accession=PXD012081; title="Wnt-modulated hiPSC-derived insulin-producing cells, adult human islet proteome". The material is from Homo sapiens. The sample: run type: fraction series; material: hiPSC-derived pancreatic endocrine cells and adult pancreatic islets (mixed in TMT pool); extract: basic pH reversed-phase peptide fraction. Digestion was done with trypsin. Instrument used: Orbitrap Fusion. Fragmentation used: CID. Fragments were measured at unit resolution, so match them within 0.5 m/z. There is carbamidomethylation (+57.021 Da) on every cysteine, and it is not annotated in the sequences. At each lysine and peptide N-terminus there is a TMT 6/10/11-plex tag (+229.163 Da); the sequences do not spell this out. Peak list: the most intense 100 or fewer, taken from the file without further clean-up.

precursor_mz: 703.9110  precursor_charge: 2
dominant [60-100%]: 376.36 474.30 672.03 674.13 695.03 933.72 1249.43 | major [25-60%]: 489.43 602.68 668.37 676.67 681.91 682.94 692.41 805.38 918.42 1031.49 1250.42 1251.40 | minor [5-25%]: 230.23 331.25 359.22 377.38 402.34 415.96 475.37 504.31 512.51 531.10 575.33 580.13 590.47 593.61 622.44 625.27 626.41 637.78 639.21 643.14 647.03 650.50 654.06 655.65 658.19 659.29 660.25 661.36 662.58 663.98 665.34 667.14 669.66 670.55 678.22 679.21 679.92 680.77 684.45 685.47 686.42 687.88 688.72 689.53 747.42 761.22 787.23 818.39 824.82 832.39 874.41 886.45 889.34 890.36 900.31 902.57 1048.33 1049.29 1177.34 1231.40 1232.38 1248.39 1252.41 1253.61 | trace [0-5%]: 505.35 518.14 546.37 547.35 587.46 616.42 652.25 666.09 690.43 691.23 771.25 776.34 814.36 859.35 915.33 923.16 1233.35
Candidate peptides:
* EDTETLIK	99%
PTMs: only the fixed ones; Mass error: +0.3 ppm; Matched intensity: 37%; Protein match: Testis-expressed protein 10 (TEX10, Q9NXF1); Position in protein: 497-504; Measured neutral mass: 1405.807 Da; Order not shown by the fragments: E4-T5
Assignments:
331.25 → a1
359.22 → b1
376.36 → y1
377.38 → y1 isotope
474.30 → b2
475.37 → b2 isotope
489.43 → y2
547.35 → a3
575.33 → b3
602.68 → y3
685.47 → y4-H2O
686.42 → b4-H2O or y4-NH3
695.03 → parent-H2O^2+
805.38 → b5
832.39 → y5
918.42 → b6
933.72 → y6
1031.49 → b7